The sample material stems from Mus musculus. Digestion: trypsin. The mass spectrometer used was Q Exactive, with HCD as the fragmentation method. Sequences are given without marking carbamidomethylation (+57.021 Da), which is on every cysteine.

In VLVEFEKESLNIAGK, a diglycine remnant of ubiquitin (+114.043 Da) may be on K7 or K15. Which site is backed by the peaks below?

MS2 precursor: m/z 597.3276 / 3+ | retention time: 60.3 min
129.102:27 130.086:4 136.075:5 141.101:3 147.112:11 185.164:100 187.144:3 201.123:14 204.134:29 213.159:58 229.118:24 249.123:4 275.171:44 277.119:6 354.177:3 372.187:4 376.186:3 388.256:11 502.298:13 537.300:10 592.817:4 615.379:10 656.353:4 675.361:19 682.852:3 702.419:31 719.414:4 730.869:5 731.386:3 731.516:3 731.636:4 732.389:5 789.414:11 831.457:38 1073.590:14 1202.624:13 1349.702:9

Ion(s) y3 at 275.171, y7 at 702.419 and y8 at 831.457: match for K7, no match for K15. Site = K7; peptide = VLVEFEK(gg)ESLNIAGK.

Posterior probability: 99%
Explained peaks:
129.102 y1-H2O
130.086 y1-NH3
147.112 y1
185.164 a2
201.123 int(SL)
204.134 y2
213.159 b2
229.118 int(VE)
249.123 int(EF-CO)
275.171 y3
277.119 int(EF)
354.177 int(EK(gg)-H2O)
372.187 int(EK(gg))
376.186 int(VEF)
388.256 y4
502.298 y5
537.300 y9^2+
592.817 y10-H2O^2+
615.379 y6
675.361 y11^2+
702.419 y7
730.869 y12-H2O^2+
789.414 y13^2+
831.457 y8
1073.590 y9
1202.624 y10
1349.702 y11